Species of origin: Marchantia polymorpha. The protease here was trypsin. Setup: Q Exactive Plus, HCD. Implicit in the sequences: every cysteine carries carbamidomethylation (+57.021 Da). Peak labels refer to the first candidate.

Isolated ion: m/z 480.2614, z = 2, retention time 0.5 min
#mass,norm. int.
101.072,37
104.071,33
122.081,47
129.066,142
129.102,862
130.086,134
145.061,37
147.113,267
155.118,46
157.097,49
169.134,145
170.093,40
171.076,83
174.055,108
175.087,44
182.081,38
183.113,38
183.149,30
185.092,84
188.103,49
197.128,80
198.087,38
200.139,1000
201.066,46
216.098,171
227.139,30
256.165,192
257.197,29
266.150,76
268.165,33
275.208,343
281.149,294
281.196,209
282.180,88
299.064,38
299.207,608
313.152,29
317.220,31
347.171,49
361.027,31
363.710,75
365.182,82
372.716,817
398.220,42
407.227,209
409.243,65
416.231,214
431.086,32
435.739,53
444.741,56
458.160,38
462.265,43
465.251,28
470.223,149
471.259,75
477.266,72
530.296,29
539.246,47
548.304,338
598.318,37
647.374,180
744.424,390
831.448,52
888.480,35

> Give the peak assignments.
y1 +K	147.113
y2 +K	275.208
y4 +SD	477.266
y5 +A	548.304
y6 +V	647.374
y7 +P	744.424
y7²⁺	372.716
y8²⁺ +S	416.231
y9 +G	888.480
y9²⁺	444.741
b2 +AG	129.066
b3 +S	216.098
b4 +P	313.152
y1-H2O	129.102
y1-NH3	130.086
y2-H2O	257.197
y5-H2O	530.296
y7-H2O²⁺	363.710
y8-H2O²⁺	407.227
y9-H2O²⁺	435.739
b3-H2O	198.087
a2	101.072
a3	188.103
precursor-H2O²⁺	471.259
internal GS	145.061
internal SP-CO	157.097
internal PV-CO	169.134
internal SP	185.092
internal PV	197.128
internal PVA	268.165
internal PVASD	470.223
internal PVASDK	598.318

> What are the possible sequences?
  AGSPVASDKK (confidence 0.99)

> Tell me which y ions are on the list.
y1, y2, y4, y5, y6, y7, y8 and y9.